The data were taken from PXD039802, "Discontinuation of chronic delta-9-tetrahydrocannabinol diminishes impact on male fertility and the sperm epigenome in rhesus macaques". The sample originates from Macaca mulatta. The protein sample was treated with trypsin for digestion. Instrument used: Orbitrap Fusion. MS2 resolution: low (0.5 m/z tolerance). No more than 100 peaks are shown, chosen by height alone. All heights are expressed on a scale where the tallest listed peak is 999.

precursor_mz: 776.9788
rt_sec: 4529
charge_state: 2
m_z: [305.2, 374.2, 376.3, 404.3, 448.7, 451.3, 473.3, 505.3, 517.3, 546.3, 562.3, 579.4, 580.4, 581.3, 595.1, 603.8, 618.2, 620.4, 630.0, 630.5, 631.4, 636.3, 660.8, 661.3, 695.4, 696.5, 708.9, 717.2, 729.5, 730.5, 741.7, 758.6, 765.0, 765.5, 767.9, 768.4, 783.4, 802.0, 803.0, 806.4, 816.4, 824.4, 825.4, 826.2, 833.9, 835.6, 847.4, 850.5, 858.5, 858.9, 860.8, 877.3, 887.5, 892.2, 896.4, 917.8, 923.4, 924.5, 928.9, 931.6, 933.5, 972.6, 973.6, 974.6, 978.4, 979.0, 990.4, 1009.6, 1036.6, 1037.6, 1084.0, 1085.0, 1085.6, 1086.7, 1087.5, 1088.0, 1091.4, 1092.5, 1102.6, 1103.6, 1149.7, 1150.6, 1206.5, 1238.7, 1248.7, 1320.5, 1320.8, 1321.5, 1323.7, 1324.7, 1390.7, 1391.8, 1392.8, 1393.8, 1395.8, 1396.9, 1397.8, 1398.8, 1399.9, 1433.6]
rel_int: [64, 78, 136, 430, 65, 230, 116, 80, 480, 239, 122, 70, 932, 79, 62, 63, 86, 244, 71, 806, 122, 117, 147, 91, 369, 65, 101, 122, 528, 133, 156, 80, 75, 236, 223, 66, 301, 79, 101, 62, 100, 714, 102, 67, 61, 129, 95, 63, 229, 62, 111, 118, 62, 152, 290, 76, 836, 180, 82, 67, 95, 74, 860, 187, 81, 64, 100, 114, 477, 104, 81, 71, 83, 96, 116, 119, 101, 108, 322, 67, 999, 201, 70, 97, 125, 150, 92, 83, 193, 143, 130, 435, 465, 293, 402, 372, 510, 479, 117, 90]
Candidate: [TMTpro]-VLIVEDEK[TMTpro] (prob. 0.99)
Modifications: a TMTpro tag on the N-terminus and a TMTpro tag on K8
Molecular formula: C58[13C]14H123N11[15N]4O21
Calculated monoisotopic mass: 1551.9369 Da
Error: +4.0 ppm
Intensity explained: 50%
Bonds covered: 7 of 7
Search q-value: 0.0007
Peak annotations: [(451.3, "y1"), (580.4, "y2"), (695.4, "y3"), (824.4, "y4"), (923.4, "y5"), (1036.6, "y6"), (1149.7, "y7"), (404.3, "b1"), (517.3, "b2"), (630.5, "b3"), (729.5, "b4"), (858.5, "b5"), (973.6, "b6"), (1102.6, "b7"), (562.3, "y2-H2O"), (806.4, "y4-H2O"), (376.3, "a1"), (767.9, "precursor-H2O 2+"), (581.3, "y2 isotope"), (631.4, "b3 isotope"), (696.5, "y3 isotope"), (730.5, "b4 isotope"), (825.4, "y4 isotope"), (924.5, "y5 isotope"), (974.6, "b6 isotope"), (1037.6, "y6 isotope"), (1103.6, "b7 isotope"), (1150.6, "y7 isotope")]